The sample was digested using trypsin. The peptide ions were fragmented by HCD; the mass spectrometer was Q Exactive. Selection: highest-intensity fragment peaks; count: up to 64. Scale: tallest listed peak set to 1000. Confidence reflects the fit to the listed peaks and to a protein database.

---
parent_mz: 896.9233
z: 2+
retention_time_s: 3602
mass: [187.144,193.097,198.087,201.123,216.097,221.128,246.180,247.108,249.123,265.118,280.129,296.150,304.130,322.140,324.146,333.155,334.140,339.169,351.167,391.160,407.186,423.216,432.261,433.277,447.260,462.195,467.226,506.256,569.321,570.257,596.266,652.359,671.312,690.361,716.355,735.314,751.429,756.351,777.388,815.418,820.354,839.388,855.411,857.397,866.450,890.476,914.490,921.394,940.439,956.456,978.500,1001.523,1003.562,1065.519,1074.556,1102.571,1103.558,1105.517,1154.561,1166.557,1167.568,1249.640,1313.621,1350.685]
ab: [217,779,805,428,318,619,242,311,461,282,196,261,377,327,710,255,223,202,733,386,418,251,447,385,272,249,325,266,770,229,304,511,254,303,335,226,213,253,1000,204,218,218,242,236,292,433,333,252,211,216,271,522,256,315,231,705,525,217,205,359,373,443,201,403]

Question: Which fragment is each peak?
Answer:
* 246.18 = y2 +VK
* 432.26 = y3 +W
* 569.32 = y4 +H
* 716.36 = y5 +M[Oxidation]
* 815.42 = y6 +V
* 978.50 = y7 +Y
* 1065.52 = y8 +S
* 1166.56 = y9 +T
* 1313.62 = y10 +F
* 216.10 = b3 +ASG
* 652.36 = y5-CH4SO
* 751.43 = y6-CH4SO
* 914.49 = y7-CH4SO
* 1001.52 = y8-CH4SO
* 1102.57 = y9-CH4SO
* 1249.64 = y10-CH4SO
* 1350.69 = y11-CH4SO
* 198.09 = b3-H2O
* 462.20 = b5-H2O
* 1167.57 = y9 iso1

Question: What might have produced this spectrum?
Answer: ASGYTFTSYVM[Oxidation]HWVK
ID confidence: 99%

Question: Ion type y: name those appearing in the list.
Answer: y2, y3, y4, y5, y6, y7, y8, y9 and y10.

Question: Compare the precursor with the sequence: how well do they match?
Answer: Calculation gives m/z 896.9218, hence an error of +1.7 ppm.

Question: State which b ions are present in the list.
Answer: b3.

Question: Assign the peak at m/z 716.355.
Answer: The signal at m/z 716.355 is annotated y5: the last 5 residues (MHWVK), charge 1+.